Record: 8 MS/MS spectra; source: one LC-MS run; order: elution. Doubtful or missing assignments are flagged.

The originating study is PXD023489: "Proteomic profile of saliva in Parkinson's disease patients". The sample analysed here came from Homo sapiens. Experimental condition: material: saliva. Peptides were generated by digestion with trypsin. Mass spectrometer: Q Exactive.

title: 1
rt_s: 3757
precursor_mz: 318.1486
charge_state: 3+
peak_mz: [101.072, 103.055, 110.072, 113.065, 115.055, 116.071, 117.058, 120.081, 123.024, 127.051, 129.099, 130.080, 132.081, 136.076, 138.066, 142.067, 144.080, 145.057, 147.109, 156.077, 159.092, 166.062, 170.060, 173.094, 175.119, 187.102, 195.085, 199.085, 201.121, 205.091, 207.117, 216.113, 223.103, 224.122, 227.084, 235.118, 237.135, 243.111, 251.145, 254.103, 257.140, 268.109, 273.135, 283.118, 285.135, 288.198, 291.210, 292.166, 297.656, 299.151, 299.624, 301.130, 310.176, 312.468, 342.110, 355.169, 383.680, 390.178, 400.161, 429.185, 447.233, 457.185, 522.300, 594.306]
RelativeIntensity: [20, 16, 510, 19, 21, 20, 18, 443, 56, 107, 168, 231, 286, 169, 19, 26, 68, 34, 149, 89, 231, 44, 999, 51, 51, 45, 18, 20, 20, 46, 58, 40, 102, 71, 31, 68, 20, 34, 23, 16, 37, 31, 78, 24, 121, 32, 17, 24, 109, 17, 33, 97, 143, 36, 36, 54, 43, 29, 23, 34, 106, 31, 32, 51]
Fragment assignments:
310.176 y2 +YK
447.233 y3 +H
224.122 y3^2
594.306 y4 +F
297.656 y4^2
355.169 y5^2 +D
383.680 y6^2 +G
292.166 y2-H2O
216.113 a2
400.161 int. DFH
457.185 int. GDFH
110.072 Imm-H
120.081 Imm-F
136.076 Imm-Y
159.092 Imm-W
Best candidate: WGDFHYK
Probability: 90%
Mods: none
From protein: Mucin-5B (MUC5B, Q9HC84)
Termini: one end was not made by the enzyme

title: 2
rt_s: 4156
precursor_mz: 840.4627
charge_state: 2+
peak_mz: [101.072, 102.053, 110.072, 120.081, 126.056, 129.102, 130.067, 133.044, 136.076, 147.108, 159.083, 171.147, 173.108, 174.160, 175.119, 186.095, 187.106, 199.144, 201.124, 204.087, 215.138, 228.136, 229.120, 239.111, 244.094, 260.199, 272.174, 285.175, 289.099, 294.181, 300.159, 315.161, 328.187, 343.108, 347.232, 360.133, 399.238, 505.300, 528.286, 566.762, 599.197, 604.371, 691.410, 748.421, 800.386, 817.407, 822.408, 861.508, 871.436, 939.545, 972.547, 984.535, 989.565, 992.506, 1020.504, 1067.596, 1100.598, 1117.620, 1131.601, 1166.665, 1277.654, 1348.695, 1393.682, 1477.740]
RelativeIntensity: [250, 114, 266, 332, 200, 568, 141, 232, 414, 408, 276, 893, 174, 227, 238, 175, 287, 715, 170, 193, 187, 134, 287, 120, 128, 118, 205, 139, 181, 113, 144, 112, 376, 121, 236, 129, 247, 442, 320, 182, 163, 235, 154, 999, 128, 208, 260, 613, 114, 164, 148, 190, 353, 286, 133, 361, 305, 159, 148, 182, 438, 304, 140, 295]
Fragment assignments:
175.119 y1 +R
528.286 y5
939.545 y9
1067.596 y10 +Q
1166.665 y11 +V
215.138 b2 +TI
101.072 Imm-Q
Best candidate: TINANVQVAQLPAQGR
Probability: 70%

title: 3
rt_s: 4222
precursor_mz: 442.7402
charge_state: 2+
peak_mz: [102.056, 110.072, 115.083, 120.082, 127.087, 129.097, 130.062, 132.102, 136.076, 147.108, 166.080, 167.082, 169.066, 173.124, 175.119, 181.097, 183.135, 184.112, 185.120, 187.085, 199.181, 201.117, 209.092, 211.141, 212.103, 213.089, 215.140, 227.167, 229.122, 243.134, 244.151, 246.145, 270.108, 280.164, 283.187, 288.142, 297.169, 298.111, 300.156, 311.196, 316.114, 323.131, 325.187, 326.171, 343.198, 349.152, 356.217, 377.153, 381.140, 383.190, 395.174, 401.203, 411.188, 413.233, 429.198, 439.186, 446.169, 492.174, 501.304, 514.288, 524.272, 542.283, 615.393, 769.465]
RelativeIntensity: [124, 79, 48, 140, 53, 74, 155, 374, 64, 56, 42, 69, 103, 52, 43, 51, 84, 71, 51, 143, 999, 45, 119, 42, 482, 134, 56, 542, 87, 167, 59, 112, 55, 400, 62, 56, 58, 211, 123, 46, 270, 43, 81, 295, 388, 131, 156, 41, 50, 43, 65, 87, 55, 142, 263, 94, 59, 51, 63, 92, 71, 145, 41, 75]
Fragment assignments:
132.102 y1 +L
246.145 y2 +N
343.198 y3 +P
356.217 b3 +IIE
542.283 b5 +GE
229.122 y2-NH3
325.187 y3-H2O
326.171 y3-NH3
524.272 b5-H2O
199.181 a2
514.288 a5
300.156 int. IEG
316.114 int. EGE
429.198 int. IEGE
102.056 Imm-E
Best candidate: IIEGEPNL
Probability: 98%
Mods: none
From protein: Polymeric immunoglobulin receptor (PIGR, P01833)
Termini: one end was not made by the enzyme

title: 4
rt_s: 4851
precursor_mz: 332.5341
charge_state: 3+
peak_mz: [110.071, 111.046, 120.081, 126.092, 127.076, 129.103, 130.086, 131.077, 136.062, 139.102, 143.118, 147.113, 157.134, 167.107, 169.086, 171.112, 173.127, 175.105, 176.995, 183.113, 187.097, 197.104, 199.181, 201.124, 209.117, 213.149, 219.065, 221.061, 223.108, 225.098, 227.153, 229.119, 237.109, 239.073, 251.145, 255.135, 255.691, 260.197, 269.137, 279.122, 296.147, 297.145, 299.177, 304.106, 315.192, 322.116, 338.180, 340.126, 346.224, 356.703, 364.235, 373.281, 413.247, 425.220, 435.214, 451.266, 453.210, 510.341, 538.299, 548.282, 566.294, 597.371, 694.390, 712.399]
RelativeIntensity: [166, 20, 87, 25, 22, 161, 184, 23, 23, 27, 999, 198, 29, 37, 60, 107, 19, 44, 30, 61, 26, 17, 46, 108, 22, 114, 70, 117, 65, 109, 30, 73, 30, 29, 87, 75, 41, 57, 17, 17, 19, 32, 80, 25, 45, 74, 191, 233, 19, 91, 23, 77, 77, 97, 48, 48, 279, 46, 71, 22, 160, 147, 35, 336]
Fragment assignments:
147.113 y1 +K
260.197 y2 +I
373.281 y3 +L
510.341 y4 +H
597.371 y5 +S
712.399 y6 +D
356.703 y6^2
413.247 y7^2 +L
171.112 b2 +GL
129.103 y1-H2O
130.086 y1-NH3
694.390 y6-H2O
143.118 a2
197.104 int. SH-CO
201.124 int. LD-CO
225.098 int. SH
229.119 int. LD
322.116 int. DSH-H2O
338.180 int. SHL
340.126 int. DSH
364.235 int. HLI
451.266 int. SHLI
453.210 int. LDSH
110.071 Imm-H
Best candidate: GLLDSHLIK
Probability: 99%
Mods: none
From protein: 14-3-3 protein sigma (SFN, P31947)
Termini: one end was not made by the enzyme

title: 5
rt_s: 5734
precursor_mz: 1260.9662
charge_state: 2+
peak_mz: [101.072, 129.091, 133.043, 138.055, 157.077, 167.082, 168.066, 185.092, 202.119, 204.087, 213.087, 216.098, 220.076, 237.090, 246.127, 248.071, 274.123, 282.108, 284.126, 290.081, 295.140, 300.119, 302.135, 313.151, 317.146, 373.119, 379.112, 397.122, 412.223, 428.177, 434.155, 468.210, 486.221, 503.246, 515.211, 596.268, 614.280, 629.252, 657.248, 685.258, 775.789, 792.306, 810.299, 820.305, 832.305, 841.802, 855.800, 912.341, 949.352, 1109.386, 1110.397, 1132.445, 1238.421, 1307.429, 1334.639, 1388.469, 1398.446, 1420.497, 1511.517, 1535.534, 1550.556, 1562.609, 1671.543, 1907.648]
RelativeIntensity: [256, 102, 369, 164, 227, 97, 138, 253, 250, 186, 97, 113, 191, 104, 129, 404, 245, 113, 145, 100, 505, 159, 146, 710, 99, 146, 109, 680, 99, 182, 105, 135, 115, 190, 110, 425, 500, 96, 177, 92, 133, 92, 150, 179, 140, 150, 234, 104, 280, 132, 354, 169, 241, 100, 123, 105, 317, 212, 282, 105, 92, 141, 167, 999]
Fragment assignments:
237.090 y2 +SM
397.122 y3 +C(cam)
1388.469 y10
1535.534 y11 +F
1907.648 y14 +PC(cam)D
1110.397 y17^2 +PSQ
302.135 b3 +VSD
486.221 b5 +PS
614.280 b6 +Q
1562.609 b13
379.112 y3-H2O
284.126 b3-H2O
468.210 b5-H2O
596.268 b6-H2O
282.108 int. SDP-H2O
295.140 int. PSQ-H2O
300.119 int. SDP
313.151 int. PSQ
373.119 int. PC(cam)D
428.177 int. DPSQ
434.155 int. C(cam)IC(cam)
657.248 int. PC(cam)DFH
685.258 int. PSQPC(cam)D
820.305 int. PC(cam)DFHY
101.072 Imm-Q
133.043 Imm-C(cam)
Best candidate: VSDPSQPC(cam)DFHYEC(cam)EC(cam)IC(cam)SM
Probability: 90%
Mods: carbamidomethylation on C8, carbamidomethylation on C14, carbamidomethylation on C16 and carbamidomethylation on C18
From protein: Mucin-5B (MUC5B, Q9HC84)
Termini: one end was not made by the enzyme

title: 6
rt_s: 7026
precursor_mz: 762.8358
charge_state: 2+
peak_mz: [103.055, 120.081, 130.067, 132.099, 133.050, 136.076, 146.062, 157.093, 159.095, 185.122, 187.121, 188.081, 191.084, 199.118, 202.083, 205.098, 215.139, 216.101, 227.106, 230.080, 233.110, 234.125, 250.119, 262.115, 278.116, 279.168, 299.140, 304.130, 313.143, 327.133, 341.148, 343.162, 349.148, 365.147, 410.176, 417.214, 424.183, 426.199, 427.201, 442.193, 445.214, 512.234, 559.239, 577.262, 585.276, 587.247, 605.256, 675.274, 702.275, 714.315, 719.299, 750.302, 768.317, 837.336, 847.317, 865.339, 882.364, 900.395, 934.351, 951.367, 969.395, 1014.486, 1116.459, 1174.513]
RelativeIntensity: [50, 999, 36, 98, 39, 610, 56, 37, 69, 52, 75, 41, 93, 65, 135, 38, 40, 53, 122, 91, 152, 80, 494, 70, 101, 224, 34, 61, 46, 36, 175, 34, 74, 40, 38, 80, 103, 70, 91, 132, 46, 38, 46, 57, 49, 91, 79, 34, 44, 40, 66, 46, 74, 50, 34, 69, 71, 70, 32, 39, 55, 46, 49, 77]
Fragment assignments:
279.168 y2 +FI
278.116 b2 +NY
719.299 b6
882.364 b7 +Y
702.275 b6-NH3
865.339 b7-NH3
250.119 a2
202.083 int. SN
299.140 int. YY-CO
327.133 int. YY
341.148 int. PEN
349.148 int. SNF
365.147 int. YSN
442.193 int. PENT
605.256 int. PENTY
768.317 int. PENTYY
120.081 Imm-F
136.076 Imm-Y
Best candidate: NYPENTYYSNFI
Probability: 65%

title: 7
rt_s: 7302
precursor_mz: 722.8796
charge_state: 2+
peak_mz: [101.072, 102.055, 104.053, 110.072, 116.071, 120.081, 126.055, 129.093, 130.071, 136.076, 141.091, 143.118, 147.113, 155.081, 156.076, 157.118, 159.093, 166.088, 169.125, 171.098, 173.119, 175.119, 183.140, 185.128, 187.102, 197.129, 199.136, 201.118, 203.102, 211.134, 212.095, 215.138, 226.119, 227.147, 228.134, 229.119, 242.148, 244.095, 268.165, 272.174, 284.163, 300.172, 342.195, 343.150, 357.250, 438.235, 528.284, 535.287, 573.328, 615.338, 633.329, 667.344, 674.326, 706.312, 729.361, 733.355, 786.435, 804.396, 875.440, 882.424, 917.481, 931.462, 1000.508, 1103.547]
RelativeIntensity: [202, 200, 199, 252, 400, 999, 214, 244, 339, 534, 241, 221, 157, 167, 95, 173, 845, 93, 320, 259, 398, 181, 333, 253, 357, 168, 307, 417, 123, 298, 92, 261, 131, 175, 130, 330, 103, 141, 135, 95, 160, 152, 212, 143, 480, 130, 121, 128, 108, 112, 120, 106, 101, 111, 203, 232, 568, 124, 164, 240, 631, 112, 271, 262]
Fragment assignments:
147.113 y1 +K
357.250 y3 +PL
573.328 y5 +SE
786.435 y8 +GGV
917.481 y9 +M
1103.547 y10 +W
229.119 b2 +ID
528.284 b4 +IW
102.055 Imm-E
104.053 Imm-M
159.093 Imm-W
Best candidate: IDIWMGGVSEPLK
Probability: 99%
Mods: none
From protein: Myeloperoxidase (MPO, P05164)
Termini: one end was not made by the enzyme

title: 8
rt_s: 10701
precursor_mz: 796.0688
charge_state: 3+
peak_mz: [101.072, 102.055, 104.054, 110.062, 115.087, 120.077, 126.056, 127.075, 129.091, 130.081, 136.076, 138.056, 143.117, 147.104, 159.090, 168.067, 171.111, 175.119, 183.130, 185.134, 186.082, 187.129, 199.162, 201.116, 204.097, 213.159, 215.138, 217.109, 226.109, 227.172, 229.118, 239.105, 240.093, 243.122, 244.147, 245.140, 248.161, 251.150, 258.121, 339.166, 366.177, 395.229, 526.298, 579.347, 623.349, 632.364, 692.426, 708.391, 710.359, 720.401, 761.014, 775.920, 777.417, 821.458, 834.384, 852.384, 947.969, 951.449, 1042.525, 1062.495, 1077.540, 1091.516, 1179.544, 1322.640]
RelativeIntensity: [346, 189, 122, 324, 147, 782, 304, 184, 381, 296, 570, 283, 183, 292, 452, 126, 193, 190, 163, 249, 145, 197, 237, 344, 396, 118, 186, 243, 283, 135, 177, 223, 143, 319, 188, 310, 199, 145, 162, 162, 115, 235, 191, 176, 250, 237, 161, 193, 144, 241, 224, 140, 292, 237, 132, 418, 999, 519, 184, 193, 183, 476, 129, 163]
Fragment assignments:
248.161 y2 +TK
395.229 y3 +F
579.347 y5 +AL
708.391 y6 +E
1322.640 y11
251.150 b2 +LH
366.177 b3 +D
852.384 b8
951.449 b9 +V
834.384 b8-H2O
101.072 Imm-Q
102.055 Imm-E
Best candidate: LHDINSDGVLDEQELEALFTK
Probability: 90%
Mods: none
From protein: Nucleobindin-1 (NUCB1, Q02818)
Termini: one end was not made by the enzyme